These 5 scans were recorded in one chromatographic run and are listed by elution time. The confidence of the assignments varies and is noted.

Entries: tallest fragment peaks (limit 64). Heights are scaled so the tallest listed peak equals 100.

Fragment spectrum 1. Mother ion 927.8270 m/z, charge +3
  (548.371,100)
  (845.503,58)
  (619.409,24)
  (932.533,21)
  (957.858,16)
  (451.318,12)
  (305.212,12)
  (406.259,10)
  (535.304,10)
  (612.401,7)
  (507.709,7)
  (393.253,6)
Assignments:
y1 +K[TMTpro] 451.318
y2 +P 548.371
y3 +A 619.409
y5 +PE 845.503
y6 +S 932.533
b1 +[TMTpro]-T 406.259
b2 +E 535.304
tag ion 305.212
Rank 1: [TMTpro]-TESASVQGRNTDVAQSPEAPK[TMTpro] at M+1
Match confidence: 0.85
Next best: -
Theoretical neutral mass: 2779.4597 Da
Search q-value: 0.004

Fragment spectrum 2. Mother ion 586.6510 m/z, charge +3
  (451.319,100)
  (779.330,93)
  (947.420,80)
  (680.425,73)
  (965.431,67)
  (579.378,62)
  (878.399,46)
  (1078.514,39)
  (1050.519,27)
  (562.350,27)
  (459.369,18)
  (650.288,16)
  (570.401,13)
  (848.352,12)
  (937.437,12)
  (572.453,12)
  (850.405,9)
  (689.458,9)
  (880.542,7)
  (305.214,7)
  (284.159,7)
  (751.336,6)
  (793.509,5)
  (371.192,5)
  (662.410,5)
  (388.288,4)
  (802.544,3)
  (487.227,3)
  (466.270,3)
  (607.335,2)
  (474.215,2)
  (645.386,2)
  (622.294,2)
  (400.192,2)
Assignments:
y1 +K[TMTpro] 451.319
y2 +Q 579.378
y3 +T 680.425
y4 +L 793.509
y5 +S 880.542
b3 +NRE 400.192
b4 +S 487.227
b5 +Y 650.288
b6 +E 779.330
b7 +V 878.399
b8 +S 965.431
b9 +L 1078.514
y2-NH3 562.350
y3-H2O 662.410
b8-H2O 947.420
b8-H2O++ 474.215
a5 622.294
a6 751.336
a7 850.405
a8 937.437
a9 1050.519
tag ion 305.214
Rank 1: NRESYEVSLTQK[TMTpro]
Match confidence: 0.99
Next best: -
Theoretical neutral mass: 1756.9280 Da
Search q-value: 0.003

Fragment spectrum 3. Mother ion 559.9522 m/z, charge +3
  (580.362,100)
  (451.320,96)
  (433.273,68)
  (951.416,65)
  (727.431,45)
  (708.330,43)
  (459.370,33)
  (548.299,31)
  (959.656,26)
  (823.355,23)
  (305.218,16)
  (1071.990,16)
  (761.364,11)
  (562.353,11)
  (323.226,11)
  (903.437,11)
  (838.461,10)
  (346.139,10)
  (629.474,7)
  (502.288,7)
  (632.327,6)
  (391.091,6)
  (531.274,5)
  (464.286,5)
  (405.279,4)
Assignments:
y1 +K[TMTpro] 451.320
y2 +E 580.362
y3 +F 727.431
b1 +[TMTpro]-Q 433.273
b2 +N[Deamidated] 548.299
b3 +C[Carbamidomethyl] 708.330
b4 +D 823.355
b5 +Q 951.416
y2-H2O 562.353
y4-NH3 838.461
b2-NH3 531.274
a1 405.279
internal N[Deamidated]C[Carbamidomethyl]D 391.091
Rank 1: [TMTpro]-QN[Deamidated]C[Carbamidomethyl]DQFEK[TMTpro]
Match confidence: 0.99
Next best: -
Theoretical neutral mass: 1676.8325 Da

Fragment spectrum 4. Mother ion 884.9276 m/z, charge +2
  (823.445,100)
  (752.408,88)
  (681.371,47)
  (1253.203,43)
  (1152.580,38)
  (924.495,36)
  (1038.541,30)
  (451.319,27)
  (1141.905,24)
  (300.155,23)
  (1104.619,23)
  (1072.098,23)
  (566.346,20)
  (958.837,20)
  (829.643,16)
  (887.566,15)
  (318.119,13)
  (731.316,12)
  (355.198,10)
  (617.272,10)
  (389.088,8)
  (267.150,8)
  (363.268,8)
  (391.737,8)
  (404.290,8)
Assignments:
y1 +K[TMTpro] 451.319
y2 +D 566.346
y3 +D 681.371
y4 +A 752.408
y5 +A 823.445
y6 +T 924.495
y7 +N 1038.541
y8 +N 1152.580
b3 +LGE 300.155
b5 +MW 617.272
b6 +N 731.316
Rank 1: LGEMWNNTAADDK[TMTpro]
Match confidence: 0.99
Next best: -
Theoretical neutral mass: 1767.8422 Da
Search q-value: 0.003

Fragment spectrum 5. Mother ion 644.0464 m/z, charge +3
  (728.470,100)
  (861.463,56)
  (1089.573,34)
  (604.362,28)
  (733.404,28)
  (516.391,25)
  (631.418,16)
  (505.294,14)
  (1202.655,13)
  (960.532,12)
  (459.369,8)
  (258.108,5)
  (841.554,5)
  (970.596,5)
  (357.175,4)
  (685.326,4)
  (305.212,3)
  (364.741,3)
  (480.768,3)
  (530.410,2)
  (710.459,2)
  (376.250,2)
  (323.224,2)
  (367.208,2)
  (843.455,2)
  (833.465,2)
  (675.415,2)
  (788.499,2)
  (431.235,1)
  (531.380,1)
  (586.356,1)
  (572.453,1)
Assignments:
y8 960.532
y9 +E 1089.573
y10 +L 1202.655
b3 +[TMTpro]-LGR 631.418
b4 +P 728.470
b4++ 364.741
b5 +L 841.554
b6 +E 970.596
b4-H2O 710.459
tag ion 305.212
Rank 1: [TMTpro]-LGRPLEPILYNDIL
Match confidence: 0.45
Next best: -

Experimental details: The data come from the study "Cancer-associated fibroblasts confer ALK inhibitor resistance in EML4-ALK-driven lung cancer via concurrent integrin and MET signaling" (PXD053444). Sample: Homo sapiens. The study asks how cancer-associated fibroblasts make EML4-ALK-driven non-small cell lung cancer cells resistant to ALK kinase inhibitors. Cell-type-specific labelling with amino acid precursors (CTAP) was combined with TMTpro 16-plex expression proteomics to compare cancer cells in monoculture and in coculture with fibroblasts, treated with vehicle (DMSO) or an ALK inhibitor, with 4 replicates each. All runs here are high-pH fractions of one multiplexed pool. Conditions of this sample: run type: fraction series; extract: whole proteome (no phospho-enrichment); tmt channels: vehicle (DMSO) or ALK inhibitor (AL1), monoculture or coculture with fibroblasts, 4 replicates each; fraction: 07. Digested with trypsin. Instrument for these spectra: Q Exactive.